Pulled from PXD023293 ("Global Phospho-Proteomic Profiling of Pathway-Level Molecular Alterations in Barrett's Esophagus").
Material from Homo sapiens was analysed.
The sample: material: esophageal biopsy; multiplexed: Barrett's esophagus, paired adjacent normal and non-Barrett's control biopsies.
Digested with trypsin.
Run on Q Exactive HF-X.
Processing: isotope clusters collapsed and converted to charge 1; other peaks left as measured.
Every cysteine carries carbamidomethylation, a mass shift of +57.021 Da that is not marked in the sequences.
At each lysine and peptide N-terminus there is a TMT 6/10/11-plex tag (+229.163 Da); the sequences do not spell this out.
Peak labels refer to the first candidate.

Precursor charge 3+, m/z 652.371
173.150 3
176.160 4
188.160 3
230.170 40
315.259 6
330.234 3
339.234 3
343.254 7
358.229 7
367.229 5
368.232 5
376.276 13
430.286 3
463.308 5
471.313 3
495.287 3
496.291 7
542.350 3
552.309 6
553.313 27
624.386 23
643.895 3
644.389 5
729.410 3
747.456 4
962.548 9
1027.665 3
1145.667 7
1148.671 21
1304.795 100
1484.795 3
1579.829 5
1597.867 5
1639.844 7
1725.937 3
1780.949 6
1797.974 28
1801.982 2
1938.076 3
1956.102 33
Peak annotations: 230.17 = tag ion, 330.23 = a1, 358.23 = b1, 376.28 = y1, 471.31 = b2, 542.35 = b3, 1027.67 = b5, 1484.80 = y8, 1579.83 = b9, 1597.87 = y9
Rank 1: QLAQKYNCDK
Confidence: confident
Modified residues: only the fixed ones
Monoisotopic mass: 1954.0915 Da
Protein's organism: Homo sapiens
Measured neutral mass: 1954.091 Da